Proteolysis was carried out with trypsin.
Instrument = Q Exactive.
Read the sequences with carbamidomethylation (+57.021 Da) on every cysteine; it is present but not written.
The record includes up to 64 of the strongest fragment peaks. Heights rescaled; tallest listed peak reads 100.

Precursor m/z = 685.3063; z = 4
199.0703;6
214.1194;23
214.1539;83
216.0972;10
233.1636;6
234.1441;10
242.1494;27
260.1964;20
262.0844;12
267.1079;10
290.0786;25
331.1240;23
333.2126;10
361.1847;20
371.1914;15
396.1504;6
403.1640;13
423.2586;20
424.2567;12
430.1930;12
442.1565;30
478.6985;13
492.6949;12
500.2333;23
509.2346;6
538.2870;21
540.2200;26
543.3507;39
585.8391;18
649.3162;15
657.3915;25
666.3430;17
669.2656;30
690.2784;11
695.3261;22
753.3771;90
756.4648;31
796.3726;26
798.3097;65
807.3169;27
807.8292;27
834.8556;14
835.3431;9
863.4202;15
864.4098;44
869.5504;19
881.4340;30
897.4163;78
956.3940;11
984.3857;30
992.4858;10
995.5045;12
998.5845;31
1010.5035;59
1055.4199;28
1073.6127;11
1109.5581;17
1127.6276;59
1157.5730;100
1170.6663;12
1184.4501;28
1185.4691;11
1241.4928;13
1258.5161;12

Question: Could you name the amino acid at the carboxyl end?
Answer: It is lysine (K).

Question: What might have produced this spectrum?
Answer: CEIHEEWAEGKEDMLQSQDYLK
Posterior probability: 0.99
Next best: nothing close

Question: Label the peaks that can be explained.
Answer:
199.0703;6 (unassigned)
214.1194;23 (unassigned)
214.1539;83 (unassigned)
216.0972;10 (unassigned)
233.1636;6 (unassigned)
234.1441;10 (unassigned)
242.1494;27 (unassigned)
260.1964;20 (y2)
262.0844;12 (a2)
267.1079;10 (unassigned)
290.0786;25 (b2)
331.1240;23 (int(SQD))
333.2126;10 (unassigned)
361.1847;20 (unassigned)
371.1914;15 (unassigned)
396.1504;6 (int(HEE))
403.1640;13 (b3)
423.2586;20 (y3)
424.2567;12 (unassigned)
430.1930;12 (int(GKED))
442.1565;30 (unassigned)
478.6985;13 (unassigned)
492.6949;12 (b7^2+)
500.2333;23 (unassigned)
509.2346;6 (int(EIHE))
538.2870;21 (y4)
540.2200;26 (b4)
543.3507;39 (unassigned)
585.8391;18 (unassigned)
649.3162;15 (y5-NH3)
657.3915;25 (unassigned)
666.3430;17 (y5)
669.2656;30 (b5)
690.2784;11 (unassigned)
695.3261;22 (unassigned)
753.3771;90 (y6)
756.4648;31 (unassigned)
796.3726;26 (unassigned)
798.3097;65 (b6)
807.3169;27 (b13^2+)
807.8292;27 (unassigned)
834.8556;14 (unassigned)
835.3431;9 (unassigned)
863.4202;15 (y7-H2O)
864.4098;44 (y7-NH3)
869.5504;19 (unassigned)
881.4340;30 (y7)
897.4163;78 (unassigned)
956.3940;11 (a7)
984.3857;30 (b7)
992.4858;10 (unassigned)
995.5045;12 (unassigned)
998.5845;31 (unassigned)
1010.5035;59 (unassigned)
1055.4199;28 (b8)
1073.6127;11 (unassigned)
1109.5581;17 (unassigned)
1127.6276;59 (unassigned)
1157.5730;100 (unassigned)
1170.6663;12 (unassigned)
1184.4501;28 (b9)
1185.4691;11 (unassigned)
1241.4928;13 (b10)
1258.5161;12 (unassigned)